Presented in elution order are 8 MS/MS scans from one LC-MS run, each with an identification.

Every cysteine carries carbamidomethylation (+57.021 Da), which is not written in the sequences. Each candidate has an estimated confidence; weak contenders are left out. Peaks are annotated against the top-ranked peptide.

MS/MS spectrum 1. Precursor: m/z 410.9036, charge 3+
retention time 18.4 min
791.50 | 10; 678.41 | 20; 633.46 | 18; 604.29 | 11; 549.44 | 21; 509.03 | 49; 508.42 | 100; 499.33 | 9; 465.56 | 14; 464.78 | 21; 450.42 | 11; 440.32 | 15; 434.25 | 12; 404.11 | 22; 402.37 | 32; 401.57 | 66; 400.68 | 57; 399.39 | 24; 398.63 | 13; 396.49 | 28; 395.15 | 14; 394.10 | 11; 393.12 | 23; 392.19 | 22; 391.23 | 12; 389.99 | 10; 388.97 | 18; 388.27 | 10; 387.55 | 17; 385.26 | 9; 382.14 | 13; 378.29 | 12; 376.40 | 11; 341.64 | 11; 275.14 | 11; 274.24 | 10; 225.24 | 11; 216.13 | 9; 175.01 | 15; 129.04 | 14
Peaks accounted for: y1 (175.01); b2 (216.13); a3 or y4^2+ (275.14); b6^2+ (341.64); y9^3+ or b7-18^2+ (382.14); b7^2+ (391.23); y6^2+ (396.49); b4 (440.32); y3 (450.42); y7^2+ or b8^2+ (464.78); y8^2+ (508.42); y4 (549.44); y5 (678.41); y6 (791.50)
Putative peptide: SKSHIEVFKR
Confidence in the match: 99%
Close rivals: none in contention
Molecular formula: C55H91N17O15
Theoretical neutral mass: 1229.6881 Da
Taxon: Mus musculus
Precursor neutral mass: 1229.689 Da
Residues whose order the peaks leave open: S1-K2, S3-H4, F8-K9

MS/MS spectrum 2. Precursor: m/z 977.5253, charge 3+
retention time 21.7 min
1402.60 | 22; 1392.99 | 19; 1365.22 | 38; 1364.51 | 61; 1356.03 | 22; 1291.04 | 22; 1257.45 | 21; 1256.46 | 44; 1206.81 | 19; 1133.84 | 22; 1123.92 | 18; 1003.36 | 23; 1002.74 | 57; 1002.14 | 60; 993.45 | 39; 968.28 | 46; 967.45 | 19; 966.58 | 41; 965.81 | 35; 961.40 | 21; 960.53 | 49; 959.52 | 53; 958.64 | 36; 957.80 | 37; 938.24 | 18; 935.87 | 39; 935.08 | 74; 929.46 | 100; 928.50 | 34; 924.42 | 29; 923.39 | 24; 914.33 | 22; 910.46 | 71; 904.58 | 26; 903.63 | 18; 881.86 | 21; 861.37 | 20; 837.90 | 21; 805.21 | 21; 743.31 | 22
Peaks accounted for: b23^3+ (837.90); b16^2+ (881.86); y17^2+ (924.42); b9 (928.50); y26^3+ (935.08); y18^2+ (1002.14); y20^2+ (1123.92); b22^2+ (1206.81); b23^2+ (1256.46); b25^2+ (1364.51); b26^2+ or y26-18^2+ (1392.99)
Putative peptide: KGTVVAEKDRPHEGTRPVHAVFVSEGK
Confidence in the match: 90%
Close rivals: none in contention
Molecular formula: C128H208N40O39
Theoretical neutral mass: 2929.5522 Da
Taxon: Mus musculus
Precursor neutral mass: 2929.554 Da
Residues whose order the peaks leave open: G2-E7, K8-D9, P11-R16, P17-F22, S24-E25, G26-K27

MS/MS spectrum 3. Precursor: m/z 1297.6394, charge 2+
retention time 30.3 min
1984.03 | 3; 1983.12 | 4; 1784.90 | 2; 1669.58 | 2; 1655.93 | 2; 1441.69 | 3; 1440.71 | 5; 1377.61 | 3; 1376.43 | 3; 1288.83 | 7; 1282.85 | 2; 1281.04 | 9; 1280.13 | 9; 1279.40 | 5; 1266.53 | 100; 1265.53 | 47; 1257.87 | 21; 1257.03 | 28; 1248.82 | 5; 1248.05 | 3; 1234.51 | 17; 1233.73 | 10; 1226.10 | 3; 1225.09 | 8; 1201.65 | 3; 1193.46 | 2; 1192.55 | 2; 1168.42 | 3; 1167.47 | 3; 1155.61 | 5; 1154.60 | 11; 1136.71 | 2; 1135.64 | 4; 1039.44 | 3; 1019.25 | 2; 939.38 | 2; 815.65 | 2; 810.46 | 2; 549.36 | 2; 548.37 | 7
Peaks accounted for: y5 (548.37); y5 iso1 (549.36); y7 (810.46); y8 (939.38); b9 (1039.44); b10 (1154.60); b10 iso1 (1155.61); y21^2+ (1248.05); b11-17 (1265.53); b11 (1282.85); precursor-18^2+ (1288.83); b12-18 (1377.61); y12 (1440.71); y12 iso1 (1441.69); b14 (1655.93); b15 (1784.90)
Putative peptide: VNVVEQEKIDKLM(ox)IEM(ox)DGTENK
Confidence in the match: 90%
Close rivals: none in contention
Molecular formula: C108H184N28O41S2
Theoretical neutral mass: 2593.2615 Da
Precursor neutral mass: 2593.264 Da
Residues whose order the peaks leave open: N2-I9, L12-I14, M16-D17, G18-K22

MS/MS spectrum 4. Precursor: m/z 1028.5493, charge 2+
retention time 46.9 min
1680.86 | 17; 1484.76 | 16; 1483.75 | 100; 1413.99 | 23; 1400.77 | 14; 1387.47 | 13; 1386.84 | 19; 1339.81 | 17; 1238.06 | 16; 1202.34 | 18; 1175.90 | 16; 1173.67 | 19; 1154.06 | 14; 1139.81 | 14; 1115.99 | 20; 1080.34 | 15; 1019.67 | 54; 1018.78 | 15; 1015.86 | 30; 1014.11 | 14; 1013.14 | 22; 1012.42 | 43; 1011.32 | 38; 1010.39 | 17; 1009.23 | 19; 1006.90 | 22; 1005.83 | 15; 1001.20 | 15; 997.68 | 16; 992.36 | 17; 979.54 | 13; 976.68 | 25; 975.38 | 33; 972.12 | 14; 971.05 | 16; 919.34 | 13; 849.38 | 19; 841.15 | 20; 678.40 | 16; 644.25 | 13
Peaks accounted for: y5 (678.40); y8 (976.68); precursor-18^2+ (1019.67); y11 (1339.81); y13 (1483.75); y13 iso1 (1484.76)
Putative peptide: FALLKGSFSEQGINEFLR
Confidence in the match: 90%
Close rivals: none in contention
Molecular formula: C95H146N24O27
Theoretical neutral mass: 2055.0789 Da
Taxon: Mus musculus
Precursor neutral mass: 2055.084 Da
Residues whose order the peaks leave open: F1-K5, G6-S7, F8-E10, Q11-I13, N14-R18

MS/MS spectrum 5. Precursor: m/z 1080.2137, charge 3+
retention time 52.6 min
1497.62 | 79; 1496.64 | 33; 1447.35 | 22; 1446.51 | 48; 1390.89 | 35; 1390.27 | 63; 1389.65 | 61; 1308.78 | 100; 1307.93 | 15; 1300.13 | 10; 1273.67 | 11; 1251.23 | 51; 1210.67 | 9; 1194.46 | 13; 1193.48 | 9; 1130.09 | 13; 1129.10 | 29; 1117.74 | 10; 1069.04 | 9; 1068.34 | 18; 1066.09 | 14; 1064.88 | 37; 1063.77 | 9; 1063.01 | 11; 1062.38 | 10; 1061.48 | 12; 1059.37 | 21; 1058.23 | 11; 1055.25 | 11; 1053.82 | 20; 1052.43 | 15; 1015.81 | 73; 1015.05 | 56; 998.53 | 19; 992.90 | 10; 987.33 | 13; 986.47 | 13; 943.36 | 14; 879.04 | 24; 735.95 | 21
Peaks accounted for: y17^2+ (943.36); y18^2+ (986.47); y27^3+ (998.53); y19^2+ (1015.05); y20^2+ (1064.88); y21^2+ (1129.10); b10-17 or y22^2+ (1193.48); b10 (1210.67); y25^2+ (1389.65); y26^2+ (1446.51); y27^2+ (1496.64)
Putative peptide: M(ox)VTLYDNEEVGSESAQGAQSLLTELILRR
Confidence in the match: 90%
Close rivals: none in contention
Molecular formula: C137H228N38O50S
Theoretical neutral mass: 3237.6187 Da
Precursor neutral mass: 3237.619 Da
Residues whose order the peaks leave open: M1-V2, Y5-E8, E13-R29

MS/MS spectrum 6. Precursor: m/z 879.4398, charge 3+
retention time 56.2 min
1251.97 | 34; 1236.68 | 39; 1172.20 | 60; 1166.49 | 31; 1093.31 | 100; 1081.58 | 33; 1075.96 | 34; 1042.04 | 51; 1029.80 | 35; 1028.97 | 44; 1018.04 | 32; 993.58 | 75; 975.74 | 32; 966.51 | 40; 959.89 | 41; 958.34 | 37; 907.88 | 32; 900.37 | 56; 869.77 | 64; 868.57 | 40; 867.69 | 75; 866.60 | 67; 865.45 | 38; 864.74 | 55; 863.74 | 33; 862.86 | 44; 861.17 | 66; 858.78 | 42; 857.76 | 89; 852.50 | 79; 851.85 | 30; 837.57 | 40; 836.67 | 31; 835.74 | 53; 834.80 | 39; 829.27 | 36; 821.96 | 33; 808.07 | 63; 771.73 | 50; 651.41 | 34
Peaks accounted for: y6 (651.41); b14^2+ (771.73); y7 (837.57); b16^2+ (900.37); b8 (958.34); y8 (966.51); b17^2+ (993.58); b18^2+ (1028.97); b19^2+ (1093.31); y10 (1166.49); b21^2+ (1172.20)
Putative peptide: AEM(ox)QQILQGLDKVAEEWAQGTFK
Confidence in the match: 90%
Close rivals: none in contention
Molecular formula: C116H182N30O38S
Theoretical neutral mass: 2635.2952 Da
Taxon: Mus musculus
Precursor neutral mass: 2635.298 Da
Residues whose order the peaks leave open: A1-Q8, G9-V13, G20-T21, F22-K23

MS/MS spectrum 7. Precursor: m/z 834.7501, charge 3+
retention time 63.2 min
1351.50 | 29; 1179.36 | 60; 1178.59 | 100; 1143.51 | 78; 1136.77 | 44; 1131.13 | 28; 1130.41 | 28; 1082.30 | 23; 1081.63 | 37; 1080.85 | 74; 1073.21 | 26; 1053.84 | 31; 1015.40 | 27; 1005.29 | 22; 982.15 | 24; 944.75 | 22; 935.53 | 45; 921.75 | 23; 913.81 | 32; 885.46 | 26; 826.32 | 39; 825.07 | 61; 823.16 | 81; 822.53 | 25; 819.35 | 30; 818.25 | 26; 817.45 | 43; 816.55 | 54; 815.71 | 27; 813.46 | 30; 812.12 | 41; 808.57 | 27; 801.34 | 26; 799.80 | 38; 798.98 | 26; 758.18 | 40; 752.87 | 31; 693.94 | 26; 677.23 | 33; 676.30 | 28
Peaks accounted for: b12^2+ (676.30); b5 (677.23); y17^2+ (913.81); y8 (935.53); b8 (982.15); b20^2+ (1143.51); b21^2+ (1178.59); b12 (1351.50)
Putative peptide: (ac)-MDQFISAFLKGASENSFQQLAK
Confidence in the match: 90%
Close rivals: none in contention
Molecular formula: C112H172N28O35S
Theoretical neutral mass: 2501.2261 Da
Taxon: Mus musculus
Precursor neutral mass: 2501.228 Da
Residues whose order the peaks leave open: M1-I5, S6-F8, L9-A12, S13-E14, N15-L20

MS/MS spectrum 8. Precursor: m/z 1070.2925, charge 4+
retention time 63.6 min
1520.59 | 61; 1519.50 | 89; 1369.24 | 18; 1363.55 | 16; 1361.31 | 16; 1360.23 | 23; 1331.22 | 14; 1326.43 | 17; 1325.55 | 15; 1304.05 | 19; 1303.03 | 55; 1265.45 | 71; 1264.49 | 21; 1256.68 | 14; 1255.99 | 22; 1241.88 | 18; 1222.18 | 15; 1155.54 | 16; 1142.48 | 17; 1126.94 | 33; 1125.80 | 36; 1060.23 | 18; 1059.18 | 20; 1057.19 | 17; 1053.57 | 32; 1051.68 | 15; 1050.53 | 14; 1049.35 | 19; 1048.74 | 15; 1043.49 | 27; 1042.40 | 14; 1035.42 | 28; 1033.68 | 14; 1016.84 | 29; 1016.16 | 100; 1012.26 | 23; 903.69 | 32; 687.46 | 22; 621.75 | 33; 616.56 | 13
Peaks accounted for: y5 (616.56); y11^2+ (621.75); y6 (687.46); y8 (903.69); y18^2+ (1012.26); y9 (1016.84); y20^2+ (1142.48); y11 (1241.88); y22^2+ (1255.99); y33^3+ (1265.45); y34^3+ (1303.03); b36^3+ (1331.22); y36^3+ (1360.23); b27^2+ (1519.50)
Putative peptide: ISTAIDDM(ox)EAFTKLTDNIFLEVLHSTDPQLSEAQSILR
Confidence in the match: 90%
Close rivals: none in contention
Molecular formula: C187H301N47O65S
Theoretical neutral mass: 4277.1413 Da
Taxon: Mus musculus
Precursor neutral mass: 4277.141 Da
Residues whose order the peaks leave open: I1-S2, T3-A4, D6-D16, N17-I18, F19-L20, E21-D27, P28-Q29, S31-E32, Q34-I36, L37-R38

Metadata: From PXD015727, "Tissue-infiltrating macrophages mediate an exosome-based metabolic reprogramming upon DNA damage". The sample comes from Mus musculus. Sample conditions: run type: fraction series; material: bone marrow-derived macrophage conditioned medium; medium: serum-free medium; time: 24 hours culture; extract: SDS-PAGE gel slices, in-gel trypsin digest. The sample was digested using trypsin. Mass spectrometer used: LTQ Orbitrap. Fragment tolerance: 0.5 m/z.